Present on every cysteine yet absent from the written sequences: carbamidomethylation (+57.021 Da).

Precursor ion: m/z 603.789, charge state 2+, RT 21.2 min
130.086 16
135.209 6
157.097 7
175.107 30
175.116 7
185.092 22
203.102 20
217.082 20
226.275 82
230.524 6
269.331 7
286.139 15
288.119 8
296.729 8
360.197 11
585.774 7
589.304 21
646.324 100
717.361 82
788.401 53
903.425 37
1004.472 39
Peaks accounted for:
m/z 175.116: y1+
m/z 360.197: y4+
m/z 589.304: y7+
m/z 646.324: y8+
m/z 717.361: y9+
m/z 788.401: y10+
m/z 903.425: y11+
m/z 1004.472: y12+
m/z 203.102: b2+
m/z 185.092: b2-H2O+
m/z 286.139: b3-H2O+
m/z 175.107: a2+
m/z 217.082: TD internal
m/z 288.119: TDA internal
Proposed peptides: {"TTTDAAGGTAAGGR": "very high, 99%"}
Chemical formula: C46H79N17O21; Explained intensity: 77%; Precursor neutral mass: 1205.563 Da; Stretches of unproven order: G8-A10, A11-G13

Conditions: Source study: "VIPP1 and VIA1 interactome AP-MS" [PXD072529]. The study's record names Synechocystis sp. PCC 6803 and Chlamydomonas reinhardtii. Conditions of this sample: extract: co-immunoprecipitation eluate, in-gel trypsin digest. Protein digestion was performed with trypsin. The technique used to fragment the peptides was HCD.